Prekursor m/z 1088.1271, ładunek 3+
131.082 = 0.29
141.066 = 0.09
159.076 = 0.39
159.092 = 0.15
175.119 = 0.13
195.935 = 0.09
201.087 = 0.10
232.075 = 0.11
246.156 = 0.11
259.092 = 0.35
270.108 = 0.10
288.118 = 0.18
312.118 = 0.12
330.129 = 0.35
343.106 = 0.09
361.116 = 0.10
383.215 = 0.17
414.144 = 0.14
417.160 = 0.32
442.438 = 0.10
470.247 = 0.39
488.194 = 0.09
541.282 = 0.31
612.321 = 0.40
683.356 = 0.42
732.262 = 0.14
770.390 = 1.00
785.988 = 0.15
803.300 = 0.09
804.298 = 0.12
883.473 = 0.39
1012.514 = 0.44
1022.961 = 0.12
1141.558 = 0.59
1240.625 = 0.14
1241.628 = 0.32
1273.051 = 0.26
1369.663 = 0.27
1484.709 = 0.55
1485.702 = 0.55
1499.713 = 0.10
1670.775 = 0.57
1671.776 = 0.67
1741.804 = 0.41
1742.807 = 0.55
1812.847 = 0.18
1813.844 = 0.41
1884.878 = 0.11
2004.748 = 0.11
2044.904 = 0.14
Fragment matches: 175.119: y1, 246.156: y2, 383.215: y3, 470.247: y4, 541.282: y5, 612.321: y6, 683.356: y7, 770.390: y8, 883.473: y9, 1012.514: y10, 1141.558: y11, 1240.625: y12, 1369.663: y13, 1670.775: y15, 1741.804: y16, 1812.847: y17, 159.076: b2, 288.118: b3, 417.160: b4, 488.194: b5, 141.066: b2-H2O, 270.108: b3-H2O, 2004.748: b20-H2O, 131.082: a2, 201.087: int AE, 232.075: int AC[+57.0215], 259.092: int EE, 312.118: int AEE-H2O, 330.129: int AEE, 343.106: int EAC[+57.0215]-H2O, 361.116: int EAC[+57.0215], 159.092: immonium W, 1671.776: y15 isotope, 1742.807: y16 isotope
Possible peptides:
1. SAEEAC[+57.0215]AGGADAEC[+57.0215]AAAWDEVEELSAAASHAR (confidence 99%)
Precursor error: +0.6 ppm
Matched intensity: 75%
Backbone bonds with an ion: 20 of 31
Organism: Cajanus cajan
Stretches of unproven order: S1-A2, C6-A15, W18-D19

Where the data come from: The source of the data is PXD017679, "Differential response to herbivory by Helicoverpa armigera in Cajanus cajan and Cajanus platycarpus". The sample under study is from Cajanus cajan. Conditions of this sample: material: leaf. Proteolysis was carried out with trypsin. Note that the instrument was Q Exactive HF.